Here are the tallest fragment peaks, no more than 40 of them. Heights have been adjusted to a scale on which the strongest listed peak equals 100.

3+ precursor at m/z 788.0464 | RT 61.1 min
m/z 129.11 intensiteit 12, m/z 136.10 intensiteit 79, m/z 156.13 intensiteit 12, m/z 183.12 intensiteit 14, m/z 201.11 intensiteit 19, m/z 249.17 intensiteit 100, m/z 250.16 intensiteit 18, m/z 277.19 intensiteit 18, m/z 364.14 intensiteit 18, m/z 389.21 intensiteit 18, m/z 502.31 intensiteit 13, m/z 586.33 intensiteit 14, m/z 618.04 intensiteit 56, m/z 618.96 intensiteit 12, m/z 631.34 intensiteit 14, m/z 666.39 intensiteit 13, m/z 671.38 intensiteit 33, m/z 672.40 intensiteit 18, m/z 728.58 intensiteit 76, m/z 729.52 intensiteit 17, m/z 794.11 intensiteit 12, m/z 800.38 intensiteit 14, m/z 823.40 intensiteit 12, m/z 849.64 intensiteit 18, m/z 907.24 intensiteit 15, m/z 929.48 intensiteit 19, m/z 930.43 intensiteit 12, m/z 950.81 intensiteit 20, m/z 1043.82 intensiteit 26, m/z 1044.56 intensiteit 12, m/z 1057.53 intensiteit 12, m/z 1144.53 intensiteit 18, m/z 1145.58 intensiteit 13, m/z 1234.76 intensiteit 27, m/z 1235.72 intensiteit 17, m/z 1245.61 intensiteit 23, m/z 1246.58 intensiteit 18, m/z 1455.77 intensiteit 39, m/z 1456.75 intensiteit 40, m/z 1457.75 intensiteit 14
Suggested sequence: YIDSADLEPITSQEEPVRYH
Posterior probability: 99%
Also possible: none found
Modified residues: none
Elemental formula: C104H156N26O37
Error: +2.1 ppm
Explained intensity: 65%
Cleavages seen: 11 of 19
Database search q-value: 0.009
Precursor neutral mass: 2361.117 Da
Peptide ends: one end was not made by the enzyme
Fragment ions:
136.10: imm(Y)
156.13: y1+
249.17: a2+
277.19: b2+
364.14: a3+
671.38: y5+
672.40: y5+ isotope
728.58: y12++
800.38: y6+
849.64: y14++
907.24: y15++
929.48: y7+
930.43: y7+ isotope
1043.82: y18++
1057.53: y8+
1144.53: y9+
1145.58: y9+ isotope
1245.61: y10+
1246.58: y10+ isotope
1455.77: y12+
1456.75: y12+ isotope

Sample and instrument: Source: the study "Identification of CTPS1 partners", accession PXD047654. Organism(s): Homo sapiens. The study asks which proteins associate with the CTP synthetase CTPS1. GFP-tagged CTPS1 or GFP alone was stably expressed in CTPS1-knockout HEK293T cells and pulled down with anti-GFP beads for interactor identification by LC-MS/MS, with four independent samples per bait. Peptides were produced with trypsin as the protease. Fragmentation was carried out by HCD, with Orbitrap Fusion as the instrument. Fragment m/z values are accurate only to about 0.5.